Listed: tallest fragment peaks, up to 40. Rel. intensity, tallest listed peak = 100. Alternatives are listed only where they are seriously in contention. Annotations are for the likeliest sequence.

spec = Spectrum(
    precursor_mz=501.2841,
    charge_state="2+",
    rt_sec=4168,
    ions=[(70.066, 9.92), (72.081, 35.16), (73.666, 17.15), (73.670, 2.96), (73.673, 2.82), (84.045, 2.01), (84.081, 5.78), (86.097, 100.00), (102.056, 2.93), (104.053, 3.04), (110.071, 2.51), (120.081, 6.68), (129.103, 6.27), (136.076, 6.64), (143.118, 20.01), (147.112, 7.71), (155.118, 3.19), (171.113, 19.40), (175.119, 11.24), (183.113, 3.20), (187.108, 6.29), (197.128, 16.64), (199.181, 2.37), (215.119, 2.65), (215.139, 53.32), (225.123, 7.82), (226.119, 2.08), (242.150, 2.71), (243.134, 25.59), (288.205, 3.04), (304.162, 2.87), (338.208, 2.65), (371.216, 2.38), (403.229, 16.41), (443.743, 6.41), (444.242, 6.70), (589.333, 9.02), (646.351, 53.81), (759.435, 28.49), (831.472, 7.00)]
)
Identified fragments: 175.119 (y1), 304.162 (y2), 403.229 (y3), 589.333 (y5), 646.351 (y6), 759.435 (y7), 243.134 (b2), 371.216 (y7-18^2), 225.123 (b2-18), 338.208 (b3-18), 102.056 (a1), 215.139 (a2), 143.118 (int. LG-28), 171.113 (int. LG), 187.108 (int. SV), 72.081 (imm(V)), 84.045 (imm(E-18)), 86.097 (imm(L/I))
Best candidate: ELLGSVVER (confidence 99%)
Modifications: none; Monoisotopic mass: 1000.5553 Da; Precursor error: -1.7 ppm; Matched intensity: 76%; Cleavages seen: 6 of 8; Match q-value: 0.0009; Residues whose order the peaks leave open: E1-L2, S5-V6

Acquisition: The sample was sourced from Nematostella vectensis. Digest: trypsin. Recorded with HCD fragmentation (instrument: Q Exactive).